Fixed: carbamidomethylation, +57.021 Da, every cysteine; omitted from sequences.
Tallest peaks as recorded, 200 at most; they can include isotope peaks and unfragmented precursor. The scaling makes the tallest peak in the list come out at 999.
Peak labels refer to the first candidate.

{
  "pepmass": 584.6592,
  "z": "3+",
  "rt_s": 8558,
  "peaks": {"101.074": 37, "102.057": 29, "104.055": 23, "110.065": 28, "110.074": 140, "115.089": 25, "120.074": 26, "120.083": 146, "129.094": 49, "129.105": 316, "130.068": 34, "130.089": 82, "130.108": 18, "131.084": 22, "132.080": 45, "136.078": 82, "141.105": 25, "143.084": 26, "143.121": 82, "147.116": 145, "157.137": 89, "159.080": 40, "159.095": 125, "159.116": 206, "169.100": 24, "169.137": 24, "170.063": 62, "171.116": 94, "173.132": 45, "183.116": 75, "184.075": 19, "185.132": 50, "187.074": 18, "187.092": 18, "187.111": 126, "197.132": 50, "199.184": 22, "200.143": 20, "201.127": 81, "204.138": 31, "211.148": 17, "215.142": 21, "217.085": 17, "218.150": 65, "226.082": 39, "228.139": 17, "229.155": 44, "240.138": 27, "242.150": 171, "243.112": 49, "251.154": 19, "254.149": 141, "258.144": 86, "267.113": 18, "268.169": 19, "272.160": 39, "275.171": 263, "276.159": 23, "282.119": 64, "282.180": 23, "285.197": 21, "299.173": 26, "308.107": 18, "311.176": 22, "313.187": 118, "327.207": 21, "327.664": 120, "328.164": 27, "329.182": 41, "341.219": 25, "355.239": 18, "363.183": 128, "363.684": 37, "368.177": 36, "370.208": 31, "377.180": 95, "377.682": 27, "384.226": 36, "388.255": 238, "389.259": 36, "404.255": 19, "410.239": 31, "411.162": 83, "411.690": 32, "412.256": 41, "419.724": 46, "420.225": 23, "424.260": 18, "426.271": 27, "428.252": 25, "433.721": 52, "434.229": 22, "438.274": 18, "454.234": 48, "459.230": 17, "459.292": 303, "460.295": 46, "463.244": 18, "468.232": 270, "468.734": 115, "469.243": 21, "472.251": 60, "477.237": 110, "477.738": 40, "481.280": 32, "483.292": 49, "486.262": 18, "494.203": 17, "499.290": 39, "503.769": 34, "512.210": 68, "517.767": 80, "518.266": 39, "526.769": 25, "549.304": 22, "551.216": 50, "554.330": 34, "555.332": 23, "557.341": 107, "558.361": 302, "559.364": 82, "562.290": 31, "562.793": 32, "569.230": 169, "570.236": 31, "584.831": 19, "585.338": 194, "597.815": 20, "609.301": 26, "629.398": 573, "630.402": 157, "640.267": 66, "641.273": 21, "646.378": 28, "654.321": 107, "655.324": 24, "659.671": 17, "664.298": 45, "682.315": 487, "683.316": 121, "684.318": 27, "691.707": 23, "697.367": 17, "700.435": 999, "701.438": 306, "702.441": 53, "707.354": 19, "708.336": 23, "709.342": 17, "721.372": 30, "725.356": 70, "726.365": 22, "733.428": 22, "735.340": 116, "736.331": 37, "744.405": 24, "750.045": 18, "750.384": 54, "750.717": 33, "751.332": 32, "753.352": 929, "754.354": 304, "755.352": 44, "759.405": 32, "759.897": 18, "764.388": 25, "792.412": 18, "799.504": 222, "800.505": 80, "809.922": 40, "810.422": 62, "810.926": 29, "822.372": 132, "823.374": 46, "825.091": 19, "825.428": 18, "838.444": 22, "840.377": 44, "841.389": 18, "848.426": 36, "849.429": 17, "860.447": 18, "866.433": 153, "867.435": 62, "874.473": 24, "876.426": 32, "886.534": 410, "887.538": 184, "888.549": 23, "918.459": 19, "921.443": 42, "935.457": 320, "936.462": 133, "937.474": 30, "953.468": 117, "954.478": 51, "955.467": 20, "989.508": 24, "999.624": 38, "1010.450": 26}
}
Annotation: [(218.15, "y2"), (275.17, "y3"), (388.26, "y4"), (459.29, "y5"), (558.36, "y6"), (629.40, "y7"), (700.44, "y8"), (799.50, "y9"), (886.53, "y10"), (999.62, "y11"), (282.12, "b3"), (411.16, "b4"), (512.21, "b5"), (569.23, "b6"), (682.32, "b7"), (753.35, "b8"), (377.18, "b8++"), (866.43, "b9"), (433.72, "b9++"), (953.47, "b10"), (477.24, "b10++"), (526.77, "b11++"), (562.29, "b12++"), (597.82, "b13++"), (258.14, "y3-NH3"), (494.20, "b5-H2O"), (551.22, "b6-H2O"), (664.30, "b7-H2O"), (735.34, "b8-H2O"), (368.18, "b8-H2O++"), (848.43, "b9-H2O"), (935.46, "b10-H2O"), (468.23, "b10-H2O++"), (517.77, "b11-H2O++"), (654.32, "a7"), (725.36, "a8"), (838.44, "a9"), (242.15, "internal-GIA"), (254.15, "internal-TGI-H2O"), (272.16, "internal-TGI"), (313.19, "internal-AAVA"), (329.18, "internal-SVAA"), (341.22, "internal-VAAV"), (377.68, "b8++ iso1"), (389.26, "y4 iso1"), (460.30, "y5 iso1"), (468.73, "b10-H2O++ iso1"), (477.74, "b10++ iso1"), (518.27, "b11-H2O++ iso1"), (559.36, "y6 iso1"), (562.79, "b12++ iso1"), (570.24, "b6 iso1"), (630.40, "y7 iso1"), (655.32, "a7 iso1"), (683.32, "b7 iso1"), (684.32, "b7 iso2"), (701.44, "y8 iso1"), (702.44, "y8 iso2"), (726.37, "a8 iso1"), (754.35, "b8 iso1"), (755.35, "b8 iso2"), (800.51, "y9 iso1"), (849.43, "b9-H2O iso1"), (867.44, "b9 iso1"), (887.54, "y10 iso1"), (936.46, "b10-H2O iso1"), (937.47, "b10-H2O iso2"), (954.48, "b10 iso1")]
Matches:
#1 SGHETGIAISVAAVALGAK (0.99)
Modified residues: none | Monoisotopic mass: 1750.9577 Da | Cleavages seen: 15 of 18 | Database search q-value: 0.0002 | Species: Homo sapiens | Peptide ends: one end was not made by the enzyme

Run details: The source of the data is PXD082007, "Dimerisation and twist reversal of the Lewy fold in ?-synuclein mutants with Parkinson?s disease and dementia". The sample was sourced from Homo sapiens. Digestion of the proteins employed trypsin. Fragmentation: HCD.